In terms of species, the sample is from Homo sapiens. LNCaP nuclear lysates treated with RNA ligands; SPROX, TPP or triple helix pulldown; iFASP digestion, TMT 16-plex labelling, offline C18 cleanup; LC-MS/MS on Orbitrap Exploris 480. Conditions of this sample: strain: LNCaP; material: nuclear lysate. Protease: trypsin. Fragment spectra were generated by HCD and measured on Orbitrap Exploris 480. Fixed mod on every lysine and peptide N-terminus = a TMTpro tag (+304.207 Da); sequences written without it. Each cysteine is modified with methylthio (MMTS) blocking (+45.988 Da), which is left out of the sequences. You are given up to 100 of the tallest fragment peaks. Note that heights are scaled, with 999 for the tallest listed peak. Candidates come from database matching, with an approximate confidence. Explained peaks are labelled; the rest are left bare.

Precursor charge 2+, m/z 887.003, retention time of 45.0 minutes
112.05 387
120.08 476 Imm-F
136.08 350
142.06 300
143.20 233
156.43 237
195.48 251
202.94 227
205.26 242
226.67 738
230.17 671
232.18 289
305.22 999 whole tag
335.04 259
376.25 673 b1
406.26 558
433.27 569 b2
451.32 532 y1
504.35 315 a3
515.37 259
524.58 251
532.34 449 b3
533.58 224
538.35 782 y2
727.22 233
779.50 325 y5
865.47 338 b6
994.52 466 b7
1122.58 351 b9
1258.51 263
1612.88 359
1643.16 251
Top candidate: AGVGEFEAGISK (99%)
Modifications: only the fixed ones
Formula: C67[13C]14H131N15[15N]4O24
Calculated monoisotopic mass: 1771.9965 Da
Matched intensity: 49%
Observed mass: 1771.991 Da
Peptide ends: one end was not made by the enzyme
Order not shown by the fragments: G4-F6, A8-G9